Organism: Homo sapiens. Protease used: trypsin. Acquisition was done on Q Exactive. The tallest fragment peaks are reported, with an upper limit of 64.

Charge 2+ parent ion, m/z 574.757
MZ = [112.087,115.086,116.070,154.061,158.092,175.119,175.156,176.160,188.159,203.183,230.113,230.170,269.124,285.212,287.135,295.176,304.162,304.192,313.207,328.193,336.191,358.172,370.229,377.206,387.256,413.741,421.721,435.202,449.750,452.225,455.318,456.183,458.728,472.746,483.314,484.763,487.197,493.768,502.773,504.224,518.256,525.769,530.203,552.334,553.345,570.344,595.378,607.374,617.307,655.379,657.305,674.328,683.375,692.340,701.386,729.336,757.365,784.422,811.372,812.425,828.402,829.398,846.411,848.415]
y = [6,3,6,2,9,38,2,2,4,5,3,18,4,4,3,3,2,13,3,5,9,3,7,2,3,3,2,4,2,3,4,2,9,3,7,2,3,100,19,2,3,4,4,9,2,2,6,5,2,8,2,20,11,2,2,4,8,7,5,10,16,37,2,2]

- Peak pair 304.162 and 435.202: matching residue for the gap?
  Here the gap is 131.040, a match for methionine (M) with its residue mass of 131.040.

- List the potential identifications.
  (+229.16)-M(+15.99)GLS(+79.97)MER
How sure: very high

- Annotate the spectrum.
  y1 at 175.119, y2 at 304.162, y3 at 435.202, b1 at 377.206, y1-17 at 158.092, y2-17 at 287.135, y4-98 at 504.224, y5-98 at 617.307, y6-98 at 674.328, b2-64 at 370.229, b3-64 at 483.314, precursor-98^2+ at 525.769, R-17 immonium at 112.087, intact tag at 230.170

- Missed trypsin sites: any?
  No, none.

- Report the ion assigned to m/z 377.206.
  The signal at m/z 377.206 corresponds to b1, namely the first residue (M), charge 1+.